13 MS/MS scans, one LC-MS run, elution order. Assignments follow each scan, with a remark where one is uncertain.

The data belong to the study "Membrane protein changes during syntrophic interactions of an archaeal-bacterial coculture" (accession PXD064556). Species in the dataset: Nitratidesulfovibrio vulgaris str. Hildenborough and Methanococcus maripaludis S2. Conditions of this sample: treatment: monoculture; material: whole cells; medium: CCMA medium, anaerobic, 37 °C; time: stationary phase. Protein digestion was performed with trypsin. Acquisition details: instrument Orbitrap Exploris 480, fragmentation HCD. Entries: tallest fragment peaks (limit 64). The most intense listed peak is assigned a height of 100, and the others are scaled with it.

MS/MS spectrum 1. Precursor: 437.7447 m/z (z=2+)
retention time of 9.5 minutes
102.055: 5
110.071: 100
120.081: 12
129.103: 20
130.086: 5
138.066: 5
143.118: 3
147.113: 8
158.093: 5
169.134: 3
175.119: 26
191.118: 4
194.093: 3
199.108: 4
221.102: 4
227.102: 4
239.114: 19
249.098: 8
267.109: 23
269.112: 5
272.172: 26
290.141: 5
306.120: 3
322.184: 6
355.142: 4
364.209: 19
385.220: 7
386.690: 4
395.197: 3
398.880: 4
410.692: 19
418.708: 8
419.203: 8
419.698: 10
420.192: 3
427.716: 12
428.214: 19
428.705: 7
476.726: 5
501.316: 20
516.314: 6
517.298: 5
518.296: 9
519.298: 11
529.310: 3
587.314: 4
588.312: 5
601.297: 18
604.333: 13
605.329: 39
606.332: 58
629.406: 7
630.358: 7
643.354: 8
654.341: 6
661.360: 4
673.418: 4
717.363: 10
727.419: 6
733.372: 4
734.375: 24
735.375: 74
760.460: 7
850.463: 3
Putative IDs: no confident match

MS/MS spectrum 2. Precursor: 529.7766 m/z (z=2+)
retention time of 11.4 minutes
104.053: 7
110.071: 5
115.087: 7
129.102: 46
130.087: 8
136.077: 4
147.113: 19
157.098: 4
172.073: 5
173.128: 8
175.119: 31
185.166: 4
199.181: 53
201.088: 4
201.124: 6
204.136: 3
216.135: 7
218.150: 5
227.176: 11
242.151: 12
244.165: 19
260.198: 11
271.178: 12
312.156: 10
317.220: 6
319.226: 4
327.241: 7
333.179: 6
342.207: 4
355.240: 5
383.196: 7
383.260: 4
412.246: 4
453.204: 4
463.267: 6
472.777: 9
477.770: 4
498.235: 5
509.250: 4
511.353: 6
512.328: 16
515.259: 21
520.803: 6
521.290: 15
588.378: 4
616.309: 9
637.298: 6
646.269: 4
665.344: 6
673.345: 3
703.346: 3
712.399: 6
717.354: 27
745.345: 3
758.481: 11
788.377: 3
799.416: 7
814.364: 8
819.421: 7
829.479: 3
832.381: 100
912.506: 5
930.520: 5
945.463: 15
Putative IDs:
1) IIDTTPNER, probability 90%
Theoretical neutral mass: 1057.5404 Da | Residues the ladder does not order: P6-E8
Fragment ions: 832.381 (y_7) | 199.181 (a_2) | 175.119 (y_1) | 717.354 (y_6) | 515.259 (y_4) | 945.463 (y_8) | 227.176 (b_2) | 616.309 (y_5) | 814.364 (y_7-18) | 498.235 (y_4-17) | 342.207 (b_3)

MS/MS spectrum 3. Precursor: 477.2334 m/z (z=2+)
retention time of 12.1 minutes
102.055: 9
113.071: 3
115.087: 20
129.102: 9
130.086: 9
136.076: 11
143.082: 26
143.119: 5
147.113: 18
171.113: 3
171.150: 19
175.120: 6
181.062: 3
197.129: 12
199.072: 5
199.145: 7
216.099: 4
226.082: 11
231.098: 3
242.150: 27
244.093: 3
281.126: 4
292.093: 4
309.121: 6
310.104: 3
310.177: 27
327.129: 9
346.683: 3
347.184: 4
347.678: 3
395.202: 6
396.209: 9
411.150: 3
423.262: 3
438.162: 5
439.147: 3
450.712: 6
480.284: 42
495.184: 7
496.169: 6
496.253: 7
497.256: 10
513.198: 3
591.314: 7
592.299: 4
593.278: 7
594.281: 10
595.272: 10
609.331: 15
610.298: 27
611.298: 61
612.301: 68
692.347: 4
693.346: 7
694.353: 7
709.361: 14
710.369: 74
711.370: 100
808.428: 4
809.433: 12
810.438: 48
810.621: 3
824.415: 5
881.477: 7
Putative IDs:
1) ENTEGLYK, probability 99%
Theoretical neutral mass: 952.4502 Da | Residues the ladder does not order: none
Fragment ions: 710.369 (y_6) | 480.284 (y_4) | 310.177 (y_2) | 147.113 (y_1) | 609.331 (y_5) | 226.082 (b_2-18) | 136.076 (imm(Y)) | 102.055 (a_1) | 129.102 (y_1-18) | 130.086 (y_1-17) | 327.129 (b_3-18) | 693.346 (y_6-17) | 591.314 (y_5-18) | 824.415 (y_7) | 592.299 (y_5-17) | 216.099 (a_2) | 244.093 (b_2) | 346.683 (y_6-18^2+) | 423.262 (y_3) | 513.198 (b_5-18)
Probably co-isolated: AAVVNTGYR (2+, m/z 475.76): 143.082 (b_2) | 175.120 (y_1) | 242.150 (b_3) | 395.202 (y_3) | 496.253 (y_4) | 610.298 (y_5) | 709.361 (y_6) | 808.428 (y_7)

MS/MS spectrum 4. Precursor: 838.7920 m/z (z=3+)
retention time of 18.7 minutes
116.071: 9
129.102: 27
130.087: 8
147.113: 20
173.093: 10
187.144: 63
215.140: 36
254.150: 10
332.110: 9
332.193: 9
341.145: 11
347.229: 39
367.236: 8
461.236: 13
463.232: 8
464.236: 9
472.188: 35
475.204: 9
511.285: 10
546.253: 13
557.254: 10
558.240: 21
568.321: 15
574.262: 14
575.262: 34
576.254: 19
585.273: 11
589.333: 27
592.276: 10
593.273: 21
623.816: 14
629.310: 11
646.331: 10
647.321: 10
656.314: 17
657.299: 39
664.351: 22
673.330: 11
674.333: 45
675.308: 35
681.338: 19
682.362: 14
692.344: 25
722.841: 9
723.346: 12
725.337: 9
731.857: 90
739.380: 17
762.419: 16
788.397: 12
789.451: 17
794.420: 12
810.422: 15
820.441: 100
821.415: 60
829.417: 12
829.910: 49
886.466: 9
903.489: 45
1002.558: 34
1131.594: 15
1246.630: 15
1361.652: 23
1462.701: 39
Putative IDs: unidentified
Some peaks fit a peptide that may have been co-isolated: TLTDDEVNSIKENAK (2+, m/z 838.92): 147.113 (y_1) | 215.140 (b_2) | 332.193 (y_3) | 461.236 (y_4) | 589.333 (y_5) | 789.451 (y_7) | 903.489 (y_8) | 1002.558 (y_9) | 1131.594 (y_10) | 1246.630 (y_11) | 1361.652 (y_12) | 1462.701 (y_13)

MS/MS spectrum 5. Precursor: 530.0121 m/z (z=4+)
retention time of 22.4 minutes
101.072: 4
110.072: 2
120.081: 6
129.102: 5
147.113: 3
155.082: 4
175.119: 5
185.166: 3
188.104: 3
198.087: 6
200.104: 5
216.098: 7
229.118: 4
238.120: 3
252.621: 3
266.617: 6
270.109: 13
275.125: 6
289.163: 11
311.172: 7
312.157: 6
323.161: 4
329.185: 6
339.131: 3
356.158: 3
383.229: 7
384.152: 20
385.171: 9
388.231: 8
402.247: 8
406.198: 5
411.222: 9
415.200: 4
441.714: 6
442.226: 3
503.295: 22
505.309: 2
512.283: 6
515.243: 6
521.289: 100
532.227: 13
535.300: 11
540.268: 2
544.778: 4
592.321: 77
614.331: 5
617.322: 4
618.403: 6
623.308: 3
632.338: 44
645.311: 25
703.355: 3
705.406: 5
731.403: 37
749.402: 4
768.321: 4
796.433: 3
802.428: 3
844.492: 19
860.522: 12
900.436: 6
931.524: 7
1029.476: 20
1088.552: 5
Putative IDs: unknown

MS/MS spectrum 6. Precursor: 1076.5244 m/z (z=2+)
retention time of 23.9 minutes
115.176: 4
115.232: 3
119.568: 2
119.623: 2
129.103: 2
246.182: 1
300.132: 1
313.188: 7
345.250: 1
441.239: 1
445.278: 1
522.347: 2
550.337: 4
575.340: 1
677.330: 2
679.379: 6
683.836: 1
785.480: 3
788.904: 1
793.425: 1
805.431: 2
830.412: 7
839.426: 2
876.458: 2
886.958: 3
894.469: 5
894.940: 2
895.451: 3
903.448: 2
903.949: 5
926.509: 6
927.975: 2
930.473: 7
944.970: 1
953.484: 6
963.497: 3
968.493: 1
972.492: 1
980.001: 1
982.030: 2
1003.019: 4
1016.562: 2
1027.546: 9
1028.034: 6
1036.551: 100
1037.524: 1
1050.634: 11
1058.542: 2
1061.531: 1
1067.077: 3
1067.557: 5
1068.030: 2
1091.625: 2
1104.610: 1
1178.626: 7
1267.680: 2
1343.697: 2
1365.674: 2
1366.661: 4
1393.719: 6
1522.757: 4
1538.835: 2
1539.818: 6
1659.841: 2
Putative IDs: no reliable match

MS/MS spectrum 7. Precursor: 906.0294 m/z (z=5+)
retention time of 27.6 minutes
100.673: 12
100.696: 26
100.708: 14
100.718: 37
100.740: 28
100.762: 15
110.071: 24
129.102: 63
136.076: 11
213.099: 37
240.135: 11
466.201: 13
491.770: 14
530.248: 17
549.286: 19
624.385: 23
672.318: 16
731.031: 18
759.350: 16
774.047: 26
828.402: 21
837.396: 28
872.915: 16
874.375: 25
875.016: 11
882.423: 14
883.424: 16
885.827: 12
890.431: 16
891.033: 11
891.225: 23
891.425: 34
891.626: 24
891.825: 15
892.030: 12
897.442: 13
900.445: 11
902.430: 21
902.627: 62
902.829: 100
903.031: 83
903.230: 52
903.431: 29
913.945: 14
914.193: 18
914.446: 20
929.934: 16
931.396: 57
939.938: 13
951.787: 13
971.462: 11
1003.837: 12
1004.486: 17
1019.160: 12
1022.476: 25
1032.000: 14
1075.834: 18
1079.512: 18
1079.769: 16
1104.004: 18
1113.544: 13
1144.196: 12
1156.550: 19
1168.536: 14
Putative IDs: no peptide assigned

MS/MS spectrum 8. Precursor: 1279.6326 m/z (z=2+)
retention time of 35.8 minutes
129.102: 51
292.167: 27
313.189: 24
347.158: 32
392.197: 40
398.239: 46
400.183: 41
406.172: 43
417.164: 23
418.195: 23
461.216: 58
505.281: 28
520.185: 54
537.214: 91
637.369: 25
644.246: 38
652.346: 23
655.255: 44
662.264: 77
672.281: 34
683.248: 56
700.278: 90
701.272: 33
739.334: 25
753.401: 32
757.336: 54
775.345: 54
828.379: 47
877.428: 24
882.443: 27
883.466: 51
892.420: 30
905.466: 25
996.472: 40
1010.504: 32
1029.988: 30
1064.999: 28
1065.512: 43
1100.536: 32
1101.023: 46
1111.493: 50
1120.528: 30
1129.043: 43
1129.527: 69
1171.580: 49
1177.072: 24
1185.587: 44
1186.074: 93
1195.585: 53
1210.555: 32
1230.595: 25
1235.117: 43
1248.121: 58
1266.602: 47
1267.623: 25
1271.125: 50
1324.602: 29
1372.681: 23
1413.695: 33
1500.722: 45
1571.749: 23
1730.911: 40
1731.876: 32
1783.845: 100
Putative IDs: unassigned
Some peaks fit a peptide that may have been co-isolated: SSATAEDLPDASFAGQQETFLNMK (2+, m/z 1279.59): 347.158 (b_4) | 392.197 (y_3) | 418.195 (b_5) | 505.281 (y_4) | 652.346 (y_5) | 662.264 (b_7) | 753.401 (y_6) | 775.345 (b_8) | 882.443 (y_7) | 1010.504 (y_8) | 1195.585 (y_10) | 1500.722 (y_13) | 1571.749 (y_14)

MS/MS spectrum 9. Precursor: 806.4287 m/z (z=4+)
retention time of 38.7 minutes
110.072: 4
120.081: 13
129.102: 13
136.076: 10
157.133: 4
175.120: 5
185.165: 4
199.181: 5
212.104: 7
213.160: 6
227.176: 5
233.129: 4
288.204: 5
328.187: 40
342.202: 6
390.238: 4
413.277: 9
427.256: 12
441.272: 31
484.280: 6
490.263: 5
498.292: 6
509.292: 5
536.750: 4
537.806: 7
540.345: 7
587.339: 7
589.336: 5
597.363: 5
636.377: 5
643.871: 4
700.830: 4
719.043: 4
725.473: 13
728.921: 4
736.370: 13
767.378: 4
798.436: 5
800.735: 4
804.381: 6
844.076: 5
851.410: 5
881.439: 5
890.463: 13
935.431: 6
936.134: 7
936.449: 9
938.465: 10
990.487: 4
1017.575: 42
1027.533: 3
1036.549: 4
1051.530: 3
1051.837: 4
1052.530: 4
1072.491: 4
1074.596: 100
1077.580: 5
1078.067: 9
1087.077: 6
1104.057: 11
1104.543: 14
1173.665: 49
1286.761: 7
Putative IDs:
1) AIFESKKPVITGIGHETDFTISDFVSDLR, probability 85%
Theoretical neutral mass: 3221.6608 Da | Residues the ladder does not order: A1-G12, I13-T20, S22-F24, S26-D27
Fragment ions: 120.081 (imm(F)) | 938.465 (y_8) | 1078.067 (b_20-17^2+) | 636.377 (b_12^2+) | 490.263 (y_4) | 589.336 (y_5) | 1077.580 (b_20-18^2+) | 288.204 (y_2) | 175.120 (y_1) | 157.133 (a_2) | 110.072 (imm(H)) | 1052.530 (y_9 isotope) | 1051.530 (y_9) | 1027.533 (b_19-17^2+)

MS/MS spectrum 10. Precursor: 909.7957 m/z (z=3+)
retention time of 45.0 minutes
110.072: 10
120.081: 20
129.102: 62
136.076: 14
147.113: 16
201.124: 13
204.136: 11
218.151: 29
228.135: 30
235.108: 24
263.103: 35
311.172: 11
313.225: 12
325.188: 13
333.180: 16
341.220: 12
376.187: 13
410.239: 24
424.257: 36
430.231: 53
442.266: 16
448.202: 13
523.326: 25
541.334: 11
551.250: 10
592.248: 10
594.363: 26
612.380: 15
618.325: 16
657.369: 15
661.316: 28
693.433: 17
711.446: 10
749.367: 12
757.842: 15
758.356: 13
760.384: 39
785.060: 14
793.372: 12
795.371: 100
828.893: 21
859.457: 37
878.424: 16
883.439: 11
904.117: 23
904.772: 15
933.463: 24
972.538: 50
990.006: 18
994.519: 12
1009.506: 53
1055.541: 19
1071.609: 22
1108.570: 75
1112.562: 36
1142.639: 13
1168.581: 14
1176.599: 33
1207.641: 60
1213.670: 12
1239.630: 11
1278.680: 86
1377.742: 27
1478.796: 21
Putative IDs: no reliable match
Some peaks fit a peptide that may have been co-isolated: VGALTVAVVTLPFSMEGK (2+, m/z 910.01): 147.113 (y_1) | 204.136 (y_2) | 228.135 (b_3) | 333.180 (y_3) | 341.220 (b_4) | 442.266 (b_5) | 541.334 (b_6) | 551.250 (y_5) | 795.371 (y_7) | 1009.506 (y_9) | 1108.570 (y_10) | 1207.641 (y_11) | 1278.680 (y_12) | 1377.742 (y_13) | 1478.796 (y_14)

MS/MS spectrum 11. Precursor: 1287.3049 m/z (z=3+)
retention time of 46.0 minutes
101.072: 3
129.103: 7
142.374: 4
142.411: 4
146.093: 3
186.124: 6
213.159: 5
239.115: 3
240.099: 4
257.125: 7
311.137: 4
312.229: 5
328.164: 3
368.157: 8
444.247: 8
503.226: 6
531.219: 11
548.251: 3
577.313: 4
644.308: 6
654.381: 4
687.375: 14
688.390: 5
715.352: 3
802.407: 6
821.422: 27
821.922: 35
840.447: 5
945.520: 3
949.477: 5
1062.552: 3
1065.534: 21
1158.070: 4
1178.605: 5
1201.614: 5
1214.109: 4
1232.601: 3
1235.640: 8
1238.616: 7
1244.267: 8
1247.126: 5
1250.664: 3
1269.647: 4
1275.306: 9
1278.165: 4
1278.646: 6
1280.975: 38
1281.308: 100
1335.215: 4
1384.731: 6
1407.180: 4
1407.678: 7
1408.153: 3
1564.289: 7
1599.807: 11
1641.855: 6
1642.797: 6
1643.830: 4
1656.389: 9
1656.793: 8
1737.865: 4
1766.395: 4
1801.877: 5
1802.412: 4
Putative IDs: unknown

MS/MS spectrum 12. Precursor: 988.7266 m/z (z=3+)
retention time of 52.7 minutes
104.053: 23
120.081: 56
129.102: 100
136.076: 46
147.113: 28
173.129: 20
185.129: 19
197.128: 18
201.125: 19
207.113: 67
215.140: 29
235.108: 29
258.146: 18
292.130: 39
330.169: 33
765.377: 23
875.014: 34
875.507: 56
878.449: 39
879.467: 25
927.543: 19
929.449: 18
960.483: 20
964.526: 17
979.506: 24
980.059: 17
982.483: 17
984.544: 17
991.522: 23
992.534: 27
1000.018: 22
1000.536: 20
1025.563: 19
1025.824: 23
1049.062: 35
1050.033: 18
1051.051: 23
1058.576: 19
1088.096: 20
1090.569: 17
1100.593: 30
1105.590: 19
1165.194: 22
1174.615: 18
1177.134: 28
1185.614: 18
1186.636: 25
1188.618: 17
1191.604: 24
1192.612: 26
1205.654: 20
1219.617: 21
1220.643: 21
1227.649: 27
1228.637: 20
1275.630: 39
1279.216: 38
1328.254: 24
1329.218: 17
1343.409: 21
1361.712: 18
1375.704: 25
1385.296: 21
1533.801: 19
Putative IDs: unidentified

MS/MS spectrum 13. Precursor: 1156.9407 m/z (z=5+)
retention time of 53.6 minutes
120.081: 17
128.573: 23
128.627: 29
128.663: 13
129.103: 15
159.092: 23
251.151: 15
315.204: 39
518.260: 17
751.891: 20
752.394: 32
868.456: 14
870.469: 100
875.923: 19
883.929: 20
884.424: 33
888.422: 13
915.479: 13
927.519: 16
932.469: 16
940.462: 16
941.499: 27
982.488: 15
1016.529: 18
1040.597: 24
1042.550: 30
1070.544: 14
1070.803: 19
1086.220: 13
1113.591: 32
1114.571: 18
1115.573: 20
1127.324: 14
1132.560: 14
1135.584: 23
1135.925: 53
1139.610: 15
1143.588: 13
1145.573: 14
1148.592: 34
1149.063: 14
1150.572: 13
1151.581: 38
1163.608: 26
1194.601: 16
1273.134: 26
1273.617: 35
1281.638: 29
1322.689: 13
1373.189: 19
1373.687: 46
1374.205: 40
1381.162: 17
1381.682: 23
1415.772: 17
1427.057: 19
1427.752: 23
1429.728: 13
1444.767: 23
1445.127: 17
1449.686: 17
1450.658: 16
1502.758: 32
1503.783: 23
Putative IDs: unassigned